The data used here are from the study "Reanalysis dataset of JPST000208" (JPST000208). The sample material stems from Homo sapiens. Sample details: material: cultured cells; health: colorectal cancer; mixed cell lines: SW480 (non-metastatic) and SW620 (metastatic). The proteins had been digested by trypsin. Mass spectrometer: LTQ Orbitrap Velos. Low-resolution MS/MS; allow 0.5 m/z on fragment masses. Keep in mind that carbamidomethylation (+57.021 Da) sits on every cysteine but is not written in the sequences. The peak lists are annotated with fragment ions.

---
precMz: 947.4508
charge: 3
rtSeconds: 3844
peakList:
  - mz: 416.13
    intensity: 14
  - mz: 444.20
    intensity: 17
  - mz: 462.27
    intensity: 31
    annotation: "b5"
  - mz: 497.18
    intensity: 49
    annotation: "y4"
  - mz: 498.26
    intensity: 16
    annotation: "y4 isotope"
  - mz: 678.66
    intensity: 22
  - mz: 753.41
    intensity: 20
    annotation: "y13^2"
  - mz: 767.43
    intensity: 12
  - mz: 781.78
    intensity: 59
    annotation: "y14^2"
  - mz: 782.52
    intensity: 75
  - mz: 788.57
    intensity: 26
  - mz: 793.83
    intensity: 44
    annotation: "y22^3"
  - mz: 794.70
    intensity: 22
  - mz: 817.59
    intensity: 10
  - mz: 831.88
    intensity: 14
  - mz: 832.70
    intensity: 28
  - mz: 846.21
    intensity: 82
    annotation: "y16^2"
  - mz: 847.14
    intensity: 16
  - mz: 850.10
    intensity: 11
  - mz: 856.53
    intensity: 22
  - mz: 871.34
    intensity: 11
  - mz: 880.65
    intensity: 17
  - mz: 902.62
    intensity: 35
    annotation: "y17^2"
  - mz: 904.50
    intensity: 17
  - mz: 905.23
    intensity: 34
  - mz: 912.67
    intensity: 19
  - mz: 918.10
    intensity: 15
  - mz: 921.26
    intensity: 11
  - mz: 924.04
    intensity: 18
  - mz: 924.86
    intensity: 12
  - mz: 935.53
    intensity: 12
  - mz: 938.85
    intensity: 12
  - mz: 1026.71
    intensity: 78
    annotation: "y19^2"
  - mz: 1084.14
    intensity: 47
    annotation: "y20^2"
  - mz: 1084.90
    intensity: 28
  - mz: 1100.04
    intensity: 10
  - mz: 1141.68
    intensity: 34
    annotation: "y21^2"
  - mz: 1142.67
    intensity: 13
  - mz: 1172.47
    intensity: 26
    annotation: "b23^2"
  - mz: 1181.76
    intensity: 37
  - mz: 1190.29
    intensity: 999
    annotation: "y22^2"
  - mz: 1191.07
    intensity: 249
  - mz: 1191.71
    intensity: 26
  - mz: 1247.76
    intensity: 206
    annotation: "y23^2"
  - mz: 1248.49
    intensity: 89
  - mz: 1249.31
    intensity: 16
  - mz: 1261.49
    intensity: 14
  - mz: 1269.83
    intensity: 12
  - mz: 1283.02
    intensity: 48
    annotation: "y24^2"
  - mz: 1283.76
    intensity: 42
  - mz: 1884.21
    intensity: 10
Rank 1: AGFADPDDFTLGAGPRFPELGPDGHQR
Assignment confidence: confident
Molecular formula: C126H182N36O40
Precursor error: -0.3 ppm
Backbone bonds with an ion: 11 of 26
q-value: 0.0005
Residues the ladder does not order: A1-F3, F9-T10, G12-A13, P15-D23, G24-R27